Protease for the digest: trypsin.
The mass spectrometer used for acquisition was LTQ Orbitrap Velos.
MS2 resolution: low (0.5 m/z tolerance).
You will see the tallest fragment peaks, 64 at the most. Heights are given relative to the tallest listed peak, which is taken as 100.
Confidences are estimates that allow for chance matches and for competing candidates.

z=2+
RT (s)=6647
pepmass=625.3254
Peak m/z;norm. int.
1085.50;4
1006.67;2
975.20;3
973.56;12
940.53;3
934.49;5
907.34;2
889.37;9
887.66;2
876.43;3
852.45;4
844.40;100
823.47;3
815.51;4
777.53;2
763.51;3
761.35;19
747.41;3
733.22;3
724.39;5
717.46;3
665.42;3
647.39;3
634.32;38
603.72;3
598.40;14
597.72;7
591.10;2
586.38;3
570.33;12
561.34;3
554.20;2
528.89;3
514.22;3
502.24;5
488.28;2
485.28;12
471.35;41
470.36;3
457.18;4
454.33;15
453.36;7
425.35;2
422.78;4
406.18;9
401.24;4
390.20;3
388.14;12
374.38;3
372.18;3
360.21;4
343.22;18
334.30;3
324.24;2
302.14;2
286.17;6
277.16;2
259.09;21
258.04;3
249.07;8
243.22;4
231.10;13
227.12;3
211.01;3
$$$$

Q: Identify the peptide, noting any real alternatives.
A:
#1 EFEPLYQPVK [0.90]

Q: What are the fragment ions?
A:
- 249.07: a2
- 259.09: b2-H2O
- 277.16: b2
- 343.22: y3
- 388.14: b3-H2O
- 406.18: b3
- 422.78: y7++
- 453.36: y4-H2O
- 454.33: y4-NH3
- 471.35: y4
- 485.28: b4-H2O
- 598.40: b5-H2O
- 634.32: y5
- 747.41: y6
- 761.35: b6-H2O
- 844.40: y7
- 889.37: b7-H2O
- 907.34: b7
- 973.56: y8
- 1085.50: b9-H2O

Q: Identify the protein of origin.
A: Cytochrome c oxidase subunit VI, putative (CGC20_21930, A0A3Q8IE33), residues 102 to 111.

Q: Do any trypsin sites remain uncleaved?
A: No missed sites.

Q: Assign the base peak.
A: mz=844.40; ion=y7; description=the last 7 residues (PLYQPVK), charge 1+